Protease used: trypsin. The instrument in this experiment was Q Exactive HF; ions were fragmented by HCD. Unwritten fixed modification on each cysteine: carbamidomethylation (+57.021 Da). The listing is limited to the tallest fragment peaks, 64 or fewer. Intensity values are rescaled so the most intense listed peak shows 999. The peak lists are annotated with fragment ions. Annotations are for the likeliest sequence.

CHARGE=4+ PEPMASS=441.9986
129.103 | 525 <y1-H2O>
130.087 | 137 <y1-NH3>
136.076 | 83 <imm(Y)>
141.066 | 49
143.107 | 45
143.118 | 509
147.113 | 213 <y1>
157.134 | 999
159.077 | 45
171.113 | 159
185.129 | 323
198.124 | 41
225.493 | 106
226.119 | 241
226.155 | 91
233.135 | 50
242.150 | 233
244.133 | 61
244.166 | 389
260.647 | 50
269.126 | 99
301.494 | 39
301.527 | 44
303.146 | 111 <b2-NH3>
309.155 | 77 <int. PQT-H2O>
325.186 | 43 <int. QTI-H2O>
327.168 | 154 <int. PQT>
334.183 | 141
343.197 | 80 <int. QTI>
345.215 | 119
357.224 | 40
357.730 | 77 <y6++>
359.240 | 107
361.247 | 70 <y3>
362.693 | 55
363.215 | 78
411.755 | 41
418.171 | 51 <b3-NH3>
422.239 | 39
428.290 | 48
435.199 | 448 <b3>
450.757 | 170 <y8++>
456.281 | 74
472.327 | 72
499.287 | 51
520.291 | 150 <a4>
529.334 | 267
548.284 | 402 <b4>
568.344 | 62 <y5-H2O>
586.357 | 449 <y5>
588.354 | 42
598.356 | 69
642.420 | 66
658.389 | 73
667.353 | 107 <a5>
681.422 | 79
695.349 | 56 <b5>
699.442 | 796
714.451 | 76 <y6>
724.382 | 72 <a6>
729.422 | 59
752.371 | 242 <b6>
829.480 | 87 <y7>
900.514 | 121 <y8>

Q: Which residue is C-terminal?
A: The residue is lysine (K).

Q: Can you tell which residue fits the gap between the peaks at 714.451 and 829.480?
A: Spacing 115.029 -> aspartate (D), residue mass 115.027.

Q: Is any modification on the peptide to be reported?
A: No modifications to list.

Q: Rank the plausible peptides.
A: YRDLFGIADKPQTIK (prob. 99%)
Another precursor seems to contribute: ALGIALTPK (2+, m/z 442.29): b2 185.13 | b3 242.15 | y2 244.17 | y3 345.22 | y5 529.33 | y6 642.42 | y7 699.44